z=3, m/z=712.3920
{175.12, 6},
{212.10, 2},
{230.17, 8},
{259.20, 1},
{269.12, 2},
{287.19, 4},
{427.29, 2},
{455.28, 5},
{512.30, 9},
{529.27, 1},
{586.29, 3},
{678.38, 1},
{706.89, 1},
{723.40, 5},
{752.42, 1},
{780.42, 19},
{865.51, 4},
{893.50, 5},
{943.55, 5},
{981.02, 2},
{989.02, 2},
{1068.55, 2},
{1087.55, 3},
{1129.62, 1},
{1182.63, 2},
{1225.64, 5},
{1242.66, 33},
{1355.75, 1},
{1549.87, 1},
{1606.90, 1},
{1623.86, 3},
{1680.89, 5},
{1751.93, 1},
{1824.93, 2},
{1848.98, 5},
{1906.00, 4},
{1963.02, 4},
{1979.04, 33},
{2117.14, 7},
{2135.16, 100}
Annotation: p 2135.16; y10 1242.66; b7 780.42; b4 512.30; whole tag 230.17; y1 175.12; y7 943.55; b8 893.50; y17 1848.98; y10-NH3 1225.64; b6 723.40; y15 1680.89; b3 455.28; b1 287.19; a8 865.51; y14 1623.86; y6 586.29; GPN internal 269.12; PN internal 212.10; a3 427.29; b17^2 981.02; b12 1549.87; y16 1751.93; y9 1129.62; y11^2 678.38; a1 259.20; y11 1355.75; a7 752.42; y12^2 706.89; b13 1606.90; y5 529.27
Candidates, best first:
#1 (+229.16)-GPAGPNGIP(+15.99)GEK(+229.16)GPAGER (confidence 90%)
Modified residues: a TMT 6/10/11-plex tag on the N-terminus, oxidation on P9 and a TMT 6/10/11-plex tag on K12; Molecular formula: C86[13C]8H153N25[15N]2O29; Calculated mass: 2134.1537 Da; Share of listed intensity explained: 81%; Bonds covered: 12 of 17; Taxon: Homo sapiens; Observed mass: 2134.154 Da

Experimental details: Taxonomy: Homo sapiens. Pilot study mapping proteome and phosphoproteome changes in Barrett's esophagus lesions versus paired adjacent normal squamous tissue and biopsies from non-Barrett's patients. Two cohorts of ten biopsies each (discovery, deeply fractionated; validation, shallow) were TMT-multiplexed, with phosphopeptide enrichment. Conditions of this sample: material: esophageal biopsy; multiplexed: Barrett's esophagus, paired adjacent normal and non-Barrett's control biopsies. Enzyme: trypsin. Measured on Q Exactive HF-X. Charge deconvolution was applied to those fragments whose charge was readable.